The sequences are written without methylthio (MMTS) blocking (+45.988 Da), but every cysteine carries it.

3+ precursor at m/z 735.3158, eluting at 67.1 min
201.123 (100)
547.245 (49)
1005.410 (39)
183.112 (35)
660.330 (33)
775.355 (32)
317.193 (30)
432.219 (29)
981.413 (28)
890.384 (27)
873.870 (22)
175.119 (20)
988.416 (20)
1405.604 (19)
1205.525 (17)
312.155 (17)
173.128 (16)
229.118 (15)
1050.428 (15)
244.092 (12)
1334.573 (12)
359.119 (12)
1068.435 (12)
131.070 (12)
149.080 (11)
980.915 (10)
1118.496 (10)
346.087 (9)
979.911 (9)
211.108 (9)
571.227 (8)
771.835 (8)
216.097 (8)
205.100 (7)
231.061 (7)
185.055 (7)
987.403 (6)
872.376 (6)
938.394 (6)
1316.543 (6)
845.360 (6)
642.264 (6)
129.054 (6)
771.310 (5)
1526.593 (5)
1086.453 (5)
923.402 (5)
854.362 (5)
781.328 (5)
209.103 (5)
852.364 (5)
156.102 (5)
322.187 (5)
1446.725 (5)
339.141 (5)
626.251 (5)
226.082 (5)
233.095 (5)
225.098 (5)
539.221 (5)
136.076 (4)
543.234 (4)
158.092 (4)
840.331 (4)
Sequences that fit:
1. EVTMNSHAESLDDDLDDAAR (99%)
PTMs: none; Molecular formula: C87H138N26O39S; Error: -3.6 ppm; Bonds covered: 15 of 19; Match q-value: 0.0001
Ion assignments:
ion	m/z
y1-NH3	158.092
y1	175.119
a2	201.123
internal TM-CO	205.100
internal HA	209.103
b2-H2O	211.108
internal SH	225.098
b2	229.118
internal DD	231.061
internal TM	233.095
b3-H2O	312.155
y3	317.193
internal NSH	339.141
internal DDD	346.087
y4	432.219
y5	547.245
y6	660.330
y14^2	771.835
y7	775.355
b7-H2O	781.328
b8-H2O	852.364
y16^2	872.376
y8	890.384
b9-H2O	981.413
y9-H2O	987.403
y18^2	988.416
y9	1005.410
b10-H2O	1068.435
b10	1086.453
y10	1118.496
y11	1205.525
y12	1334.573
y13	1405.604
b14-H2O	1526.593

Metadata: The sample material stems from Marchantia polymorpha. Protein cleavage by trypsin. Spectra were acquired by HCD fragmentation; the instrument was Orbitrap Exploris 480.